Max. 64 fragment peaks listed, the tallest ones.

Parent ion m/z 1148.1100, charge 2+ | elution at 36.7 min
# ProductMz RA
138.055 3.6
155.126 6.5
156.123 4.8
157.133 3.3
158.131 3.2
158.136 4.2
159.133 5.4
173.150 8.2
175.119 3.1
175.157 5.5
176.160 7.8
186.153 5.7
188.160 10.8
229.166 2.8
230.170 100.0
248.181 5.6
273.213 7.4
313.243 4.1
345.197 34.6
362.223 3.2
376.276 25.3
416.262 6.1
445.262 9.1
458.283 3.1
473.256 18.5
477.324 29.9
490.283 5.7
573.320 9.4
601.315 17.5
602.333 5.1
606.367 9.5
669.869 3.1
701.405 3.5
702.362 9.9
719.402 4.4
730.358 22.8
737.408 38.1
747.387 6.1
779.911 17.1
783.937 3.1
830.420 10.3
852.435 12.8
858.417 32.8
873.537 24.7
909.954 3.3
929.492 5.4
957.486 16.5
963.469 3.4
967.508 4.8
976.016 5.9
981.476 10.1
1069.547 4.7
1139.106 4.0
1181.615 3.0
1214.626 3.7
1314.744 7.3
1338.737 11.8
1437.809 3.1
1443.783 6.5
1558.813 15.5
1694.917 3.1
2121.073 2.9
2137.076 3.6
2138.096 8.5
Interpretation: [TMT6plex]-DQQEQVK[TMT6plex]EDMETK[TMT6plex]
Confidence: 99%
Elemental formula: C88[13C]12H166N21[15N]3O34S | Theoretical neutral mass: 2294.2033 Da | Mass error: +1.0 ppm | Intensity explained: 75% | Bonds covered: 12 of 12 | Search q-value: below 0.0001 | Observed mass: 2294.205 Da | Order not shown by the fragments: none
Fragment assignments:
230.170 → cleaved tag
737.408 → y4
345.197 → b1
858.417 → b5
477.324 → y2
376.276 → y1
730.358 → b4
473.256 → b2
601.315 → b3
779.911 → b9^2
957.486 → b6
1558.813 → b9
852.435 → y5
1338.737 → y7
830.420 → a5
981.476 → y6
702.362 → a4
606.367 → y3
573.320 → a3
445.262 → a2
1314.744 → b7
1443.783 → b8
976.016 → y12^2
929.492 → a6
602.333 → int. K[TMT6plex]ED
967.508 → y12-NH3^2
719.402 → y8^2
1139.106 → p-H2O^2
701.405 → int. VK[TMT6plex]ED
963.469 → y6-H2O
909.954 → b11^2
1437.809 → y8
669.869 → y7^2
1694.917 → y10

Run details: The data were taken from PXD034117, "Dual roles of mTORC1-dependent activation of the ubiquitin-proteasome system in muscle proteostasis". organism=Mus musculus. Recorded for this sample: material: skeletal muscle. Digestion: trypsin. Recorded on Q Exactive HF.